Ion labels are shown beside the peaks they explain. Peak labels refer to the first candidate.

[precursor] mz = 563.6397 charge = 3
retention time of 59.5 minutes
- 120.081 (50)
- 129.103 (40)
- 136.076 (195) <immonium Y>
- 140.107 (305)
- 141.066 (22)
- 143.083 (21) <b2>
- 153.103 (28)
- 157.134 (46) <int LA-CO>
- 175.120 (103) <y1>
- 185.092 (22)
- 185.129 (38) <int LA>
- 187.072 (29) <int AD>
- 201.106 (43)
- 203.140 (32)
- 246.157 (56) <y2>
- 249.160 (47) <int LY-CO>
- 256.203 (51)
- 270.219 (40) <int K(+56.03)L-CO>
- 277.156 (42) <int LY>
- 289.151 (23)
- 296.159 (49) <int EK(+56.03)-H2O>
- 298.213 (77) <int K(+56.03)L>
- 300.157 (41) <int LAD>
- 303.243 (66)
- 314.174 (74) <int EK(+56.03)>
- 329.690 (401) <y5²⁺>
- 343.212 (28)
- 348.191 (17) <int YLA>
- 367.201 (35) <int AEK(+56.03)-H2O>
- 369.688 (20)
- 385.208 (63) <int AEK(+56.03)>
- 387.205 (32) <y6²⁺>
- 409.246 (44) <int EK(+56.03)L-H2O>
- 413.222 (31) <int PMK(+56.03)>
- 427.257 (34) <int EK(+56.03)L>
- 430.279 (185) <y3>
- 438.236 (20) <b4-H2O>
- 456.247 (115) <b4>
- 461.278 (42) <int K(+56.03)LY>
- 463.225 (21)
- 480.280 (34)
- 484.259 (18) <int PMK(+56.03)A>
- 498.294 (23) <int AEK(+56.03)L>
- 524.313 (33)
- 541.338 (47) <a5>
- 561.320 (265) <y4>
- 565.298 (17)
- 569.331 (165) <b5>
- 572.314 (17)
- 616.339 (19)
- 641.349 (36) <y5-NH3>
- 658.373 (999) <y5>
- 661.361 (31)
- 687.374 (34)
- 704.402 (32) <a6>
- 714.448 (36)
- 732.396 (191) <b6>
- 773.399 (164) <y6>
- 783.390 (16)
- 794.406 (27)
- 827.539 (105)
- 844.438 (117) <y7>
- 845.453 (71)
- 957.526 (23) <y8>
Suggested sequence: AAEK(+56.03)LYLADPMK(+56.03)AR
Probability correct: 0.90
Modifications: propionylation on K4 and propionylation on K12
Elemental formula: C76H125N19O22S
Precursor error: +0.3 ppm
Cleavages seen: 11 of 13
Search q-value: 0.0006
Source protein: Signal recognition particle 9 kDa protein (SRP9, P49458)
Protein's organism: Homo sapiens
Observed mass: 1687.897 Da
Order taken from the database: E3-K4

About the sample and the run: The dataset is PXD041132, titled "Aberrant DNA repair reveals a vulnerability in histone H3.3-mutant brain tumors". The sample was taken from Homo sapiens. The enzyme used for digestion was trypsin. Recorded with HCD fragmentation (instrument: Q Exactive HF).